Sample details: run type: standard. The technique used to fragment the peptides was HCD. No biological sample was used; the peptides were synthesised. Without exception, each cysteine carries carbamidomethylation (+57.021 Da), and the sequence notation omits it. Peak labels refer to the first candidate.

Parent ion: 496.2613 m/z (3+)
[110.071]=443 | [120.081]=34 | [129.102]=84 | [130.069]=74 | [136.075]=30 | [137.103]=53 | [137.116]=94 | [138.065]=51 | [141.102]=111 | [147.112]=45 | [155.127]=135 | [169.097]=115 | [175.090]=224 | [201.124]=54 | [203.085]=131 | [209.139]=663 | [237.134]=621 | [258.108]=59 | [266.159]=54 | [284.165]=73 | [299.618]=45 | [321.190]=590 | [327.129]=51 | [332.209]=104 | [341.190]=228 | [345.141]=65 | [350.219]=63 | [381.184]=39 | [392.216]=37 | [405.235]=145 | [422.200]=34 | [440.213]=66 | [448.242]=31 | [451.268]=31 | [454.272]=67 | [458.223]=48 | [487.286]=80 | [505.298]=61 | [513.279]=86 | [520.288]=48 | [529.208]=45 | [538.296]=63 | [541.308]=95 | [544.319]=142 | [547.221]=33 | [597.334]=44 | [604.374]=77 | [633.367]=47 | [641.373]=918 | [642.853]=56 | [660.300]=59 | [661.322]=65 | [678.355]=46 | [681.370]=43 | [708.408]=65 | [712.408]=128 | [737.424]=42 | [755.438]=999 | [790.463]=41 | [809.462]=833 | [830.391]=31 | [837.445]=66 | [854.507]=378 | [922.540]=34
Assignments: 147.112: y1+ +K, 544.319: y5+, 641.373: y6+ +P, 321.190: y6++, 712.408: y7+ +A, 809.462: y8+ +P, 405.235: y8++, 922.540: y9+ +L, 505.298: y10++ +S, 642.853: y13++ +SST, 203.085: b2+ +MA, 129.102: y1-H2O+, 547.221: b6-H2O+, 660.300: b7-H2O+, 175.090: a2+, 341.190: internal SRP
Peptide: MASSTSLPAPGSRPK [firm, 99%]
Mods: none; Chemical formula: C62H107N19O21S; Calculated monoisotopic mass: 1485.7610 Da; Error: +0.7 ppm; Cleavages seen: 8 of 14; Observed mass: 1485.762 Da; Order not shown by the fragments: M1-A2, S3-T5, G11-P14